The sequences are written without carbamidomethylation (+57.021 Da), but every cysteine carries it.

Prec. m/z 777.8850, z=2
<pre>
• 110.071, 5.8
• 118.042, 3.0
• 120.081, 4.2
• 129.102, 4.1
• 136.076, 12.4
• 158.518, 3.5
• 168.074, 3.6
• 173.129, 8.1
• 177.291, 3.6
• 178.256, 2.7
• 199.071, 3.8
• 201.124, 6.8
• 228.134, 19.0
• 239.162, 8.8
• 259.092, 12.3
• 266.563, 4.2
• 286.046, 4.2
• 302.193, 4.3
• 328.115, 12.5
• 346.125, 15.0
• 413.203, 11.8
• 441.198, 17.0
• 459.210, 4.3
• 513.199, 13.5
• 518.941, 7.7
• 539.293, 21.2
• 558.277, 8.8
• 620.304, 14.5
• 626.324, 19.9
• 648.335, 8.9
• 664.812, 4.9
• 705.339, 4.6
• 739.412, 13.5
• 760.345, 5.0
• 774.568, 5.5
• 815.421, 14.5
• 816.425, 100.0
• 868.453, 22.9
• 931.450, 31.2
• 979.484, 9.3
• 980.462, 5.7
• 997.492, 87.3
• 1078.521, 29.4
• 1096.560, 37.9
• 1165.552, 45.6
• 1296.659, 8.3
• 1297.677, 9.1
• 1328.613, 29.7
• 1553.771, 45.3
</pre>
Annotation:
997.492: y9
1096.560: y10
868.453: y8
539.293: y5
626.324: y6
441.198: b4-H2O
346.125: b3
739.412: y7
328.115: b3-H2O
259.092: b2
979.484: y9-H2O
558.277: b5
980.462: y9-NH3
459.210: b4
Sequence: EESLVEELSPASEK(+8.01) (0.99)
Modified residues: a heavy SILAC label on K14 | Chemical formula: C59[13C]6H107N13[15N]2O28 | Intensity explained: 37% | Bonds covered: 8 of 13 | Protein match: Bcl-2-like protein 13 (BCL2L13, Q9BXK5) | Protein positions: 418-431 | Species: Homo sapiens | Residues whose order the peaks leave open: P10-K14

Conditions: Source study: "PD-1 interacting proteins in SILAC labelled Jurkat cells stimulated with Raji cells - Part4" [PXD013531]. Derived from Homo sapiens. Experimental condition: strain: Jurkat T cells with heavy-labelled Raji B cells; material: PD-1-OST affinity-purified complexes from cell lysate; extract: Strep-Tactin affinity purification. The proteins had been digested by trypsin. The peptides were measured on Orbitrap Fusion Lumos. Note that fragments of known charge are reported as if singly charged.